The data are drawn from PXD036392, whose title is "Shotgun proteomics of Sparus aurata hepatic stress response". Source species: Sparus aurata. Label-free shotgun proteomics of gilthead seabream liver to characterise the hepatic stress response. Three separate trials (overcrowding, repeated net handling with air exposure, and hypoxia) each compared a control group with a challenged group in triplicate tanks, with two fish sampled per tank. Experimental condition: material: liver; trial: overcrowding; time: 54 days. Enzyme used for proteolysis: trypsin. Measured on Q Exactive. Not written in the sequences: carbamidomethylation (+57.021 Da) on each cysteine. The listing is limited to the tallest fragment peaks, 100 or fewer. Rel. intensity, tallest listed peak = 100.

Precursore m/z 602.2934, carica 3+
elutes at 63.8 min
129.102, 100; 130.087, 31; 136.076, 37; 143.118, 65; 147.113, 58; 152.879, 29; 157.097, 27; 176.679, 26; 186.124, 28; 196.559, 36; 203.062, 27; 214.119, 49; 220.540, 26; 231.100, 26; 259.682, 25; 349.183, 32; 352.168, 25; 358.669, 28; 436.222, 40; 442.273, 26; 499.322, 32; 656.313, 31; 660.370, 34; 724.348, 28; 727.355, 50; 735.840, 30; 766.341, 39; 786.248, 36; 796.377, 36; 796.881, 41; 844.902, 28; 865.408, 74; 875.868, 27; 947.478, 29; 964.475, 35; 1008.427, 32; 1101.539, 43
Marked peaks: 129.102 y1-H2O, 130.087 y1-NH3, 147.113 y1, 186.124 a3, 214.119 b3, 436.222 y4, 766.341 y7, 796.377 y15(2+), 796.881 y15(2+)+i, 865.408 y8, 964.475 y9, 1101.539 y10
Proposed peptides:
#1 GGVASGFQHVVTNDMSAK - fairly confident, 90%
Chemical formula: C76H121N23O26S; Mass error: +0.5 ppm; Explained intensity: 42%; Backbone bonds with an ion: 7 of 17; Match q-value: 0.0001; Protein match: Scinderin like b (scinlb, A0A671XT38); Precursor neutral mass: 1803.858 Da; Order not fixed by the main ion series: G1-V3, A4-Q8, T12-D14, M15-A17